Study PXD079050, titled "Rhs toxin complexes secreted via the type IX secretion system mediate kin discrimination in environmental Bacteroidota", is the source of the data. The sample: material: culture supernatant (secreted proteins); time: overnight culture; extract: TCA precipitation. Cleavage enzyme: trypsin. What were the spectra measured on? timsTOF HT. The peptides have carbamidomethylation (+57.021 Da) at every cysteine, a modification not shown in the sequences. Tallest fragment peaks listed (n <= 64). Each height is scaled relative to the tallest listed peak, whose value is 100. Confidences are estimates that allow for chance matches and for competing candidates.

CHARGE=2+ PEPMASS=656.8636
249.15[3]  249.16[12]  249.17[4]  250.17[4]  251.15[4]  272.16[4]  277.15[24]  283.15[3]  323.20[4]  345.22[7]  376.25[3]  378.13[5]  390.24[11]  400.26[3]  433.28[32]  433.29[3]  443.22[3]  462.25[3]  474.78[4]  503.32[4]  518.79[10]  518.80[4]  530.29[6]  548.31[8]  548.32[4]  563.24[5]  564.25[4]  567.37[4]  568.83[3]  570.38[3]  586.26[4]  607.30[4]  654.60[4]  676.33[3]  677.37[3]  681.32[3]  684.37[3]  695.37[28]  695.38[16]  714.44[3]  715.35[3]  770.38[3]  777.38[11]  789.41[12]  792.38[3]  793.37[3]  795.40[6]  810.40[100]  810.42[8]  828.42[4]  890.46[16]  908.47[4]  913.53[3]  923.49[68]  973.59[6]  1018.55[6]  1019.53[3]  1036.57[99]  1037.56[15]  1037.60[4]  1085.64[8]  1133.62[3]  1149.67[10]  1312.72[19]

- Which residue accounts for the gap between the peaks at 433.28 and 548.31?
  Gap of 115.03 observed, consistent with residue mass 115.03 for aspartate (D).

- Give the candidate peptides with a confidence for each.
  1) YILIDFDGKTK | 99%

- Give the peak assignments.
  249.16 a2
277.15 b2
376.25 y3
378.13 internal-DFD
390.24 b3
433.28 y4
462.25 y8^2+
503.32 b4
518.79 y9^2+
530.29 y5-H2O
548.31 y5
677.37 y6-H2O
695.37 y6
792.38 y7-H2O
793.37 y7-NH3
810.40 y7
923.49 y8
1018.55 y9-H2O
1019.53 y9-NH3
1036.57 y9
1149.67 y10
1312.72 precursor

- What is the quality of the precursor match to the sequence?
  m/z calculated: 656.8610. Resulting error: +4.0 ppm.

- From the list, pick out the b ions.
  b2, b3 and b4.